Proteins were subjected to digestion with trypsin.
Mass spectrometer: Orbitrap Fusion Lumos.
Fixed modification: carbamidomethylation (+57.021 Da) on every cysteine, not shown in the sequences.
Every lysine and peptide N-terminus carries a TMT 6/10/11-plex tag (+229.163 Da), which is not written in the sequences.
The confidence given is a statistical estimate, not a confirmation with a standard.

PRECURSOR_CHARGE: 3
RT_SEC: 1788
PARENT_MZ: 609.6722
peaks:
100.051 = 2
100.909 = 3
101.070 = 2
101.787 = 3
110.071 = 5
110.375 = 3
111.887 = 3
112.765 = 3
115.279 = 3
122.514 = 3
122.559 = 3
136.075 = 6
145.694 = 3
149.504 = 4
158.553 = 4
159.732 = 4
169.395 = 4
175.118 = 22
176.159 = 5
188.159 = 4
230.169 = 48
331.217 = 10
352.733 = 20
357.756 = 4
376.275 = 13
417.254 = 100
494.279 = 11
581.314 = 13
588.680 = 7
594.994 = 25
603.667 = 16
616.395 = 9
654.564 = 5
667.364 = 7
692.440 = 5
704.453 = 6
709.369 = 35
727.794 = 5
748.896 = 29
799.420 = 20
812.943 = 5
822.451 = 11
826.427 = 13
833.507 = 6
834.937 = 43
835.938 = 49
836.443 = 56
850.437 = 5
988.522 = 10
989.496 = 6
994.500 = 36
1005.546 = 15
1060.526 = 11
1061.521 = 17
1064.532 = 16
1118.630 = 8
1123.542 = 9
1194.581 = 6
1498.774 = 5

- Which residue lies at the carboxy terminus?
  Arginine, i.e. R.

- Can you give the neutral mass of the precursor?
  1825.995 Da [(m/z − 1.00728) × 3].

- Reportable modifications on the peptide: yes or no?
  No modifications to list.

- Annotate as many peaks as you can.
  y1 at 175.118, y4 at 704.453, y4++ at 352.733, y5 at 833.507, y5++ at 417.254, y7 at 1005.546, y8 at 1118.630, y10++ at 667.364, y11++ at 748.896, b1 at 331.217, b2 at 494.279, b3 at 581.314, b4 at 709.369, b5 at 822.451, b7 at 994.500, b8 at 1123.542, b9 at 1194.581, y3-NH3 at 616.395, y7-NH3 at 988.522, parent-H2O+++ at 603.667, immonium Q at 101.070, immonium Y at 136.075, whole tag at 230.169

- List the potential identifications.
  * TYSQIGDEATKR [confident]

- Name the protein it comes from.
  BD-FAE-like domain-containing protein (AFMID, A0ABI7ZWC9), residues 43 to 54.

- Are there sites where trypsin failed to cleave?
  Count: 1. Location: after K11.

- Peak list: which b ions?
  b1, b2, b3, b4, b5, b7, b8 and b9.

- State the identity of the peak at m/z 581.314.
  That's b3 at m/z 581.314, in other words the first 3 residues (TYS), charge 1+.